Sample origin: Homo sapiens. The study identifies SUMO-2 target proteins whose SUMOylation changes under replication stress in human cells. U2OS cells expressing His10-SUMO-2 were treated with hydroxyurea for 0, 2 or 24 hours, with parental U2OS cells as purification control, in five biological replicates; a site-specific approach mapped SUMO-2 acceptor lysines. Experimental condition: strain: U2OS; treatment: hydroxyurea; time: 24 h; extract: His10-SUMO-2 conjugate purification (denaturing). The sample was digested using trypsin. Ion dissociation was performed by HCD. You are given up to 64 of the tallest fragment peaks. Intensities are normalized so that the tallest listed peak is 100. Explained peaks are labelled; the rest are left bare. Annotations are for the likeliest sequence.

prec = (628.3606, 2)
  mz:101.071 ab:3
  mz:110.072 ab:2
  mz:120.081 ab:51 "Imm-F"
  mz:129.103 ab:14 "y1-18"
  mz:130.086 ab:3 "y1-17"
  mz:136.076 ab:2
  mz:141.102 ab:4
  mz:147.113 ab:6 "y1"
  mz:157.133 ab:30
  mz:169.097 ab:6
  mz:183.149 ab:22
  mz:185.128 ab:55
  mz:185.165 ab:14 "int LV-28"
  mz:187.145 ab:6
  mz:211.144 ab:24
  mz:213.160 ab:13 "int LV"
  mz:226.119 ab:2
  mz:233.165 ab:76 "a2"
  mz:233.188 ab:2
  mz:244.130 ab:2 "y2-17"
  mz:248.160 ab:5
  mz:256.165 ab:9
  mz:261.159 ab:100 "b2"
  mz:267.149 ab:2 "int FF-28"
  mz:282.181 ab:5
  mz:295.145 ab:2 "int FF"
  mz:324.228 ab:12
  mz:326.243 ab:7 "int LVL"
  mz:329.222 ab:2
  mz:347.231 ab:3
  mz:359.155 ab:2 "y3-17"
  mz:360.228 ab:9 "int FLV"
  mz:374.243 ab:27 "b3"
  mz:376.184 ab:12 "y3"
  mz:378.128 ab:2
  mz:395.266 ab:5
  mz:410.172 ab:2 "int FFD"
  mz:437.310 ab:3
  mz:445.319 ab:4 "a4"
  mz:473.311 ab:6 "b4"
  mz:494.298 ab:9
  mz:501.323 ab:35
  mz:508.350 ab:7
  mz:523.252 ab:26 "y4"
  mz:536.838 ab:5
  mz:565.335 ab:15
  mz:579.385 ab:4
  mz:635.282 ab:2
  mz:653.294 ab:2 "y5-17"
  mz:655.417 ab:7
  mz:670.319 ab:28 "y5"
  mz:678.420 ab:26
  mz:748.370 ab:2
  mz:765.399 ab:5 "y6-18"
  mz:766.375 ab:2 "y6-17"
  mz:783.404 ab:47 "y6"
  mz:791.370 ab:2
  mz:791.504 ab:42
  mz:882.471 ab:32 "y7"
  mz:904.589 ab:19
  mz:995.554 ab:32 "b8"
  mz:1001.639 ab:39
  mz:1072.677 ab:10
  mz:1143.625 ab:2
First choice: LFLVLFFDNK
Reliability: 99%
Modified residues: none; Chemical formula: C64H94N12O14; Monoisotopic mass: 1254.7012 Da; Error: +4.3 ppm; Share of listed intensity explained: 55%; Neutral mass: 1254.707 Da; Residues whose order the peaks leave open: L1-F2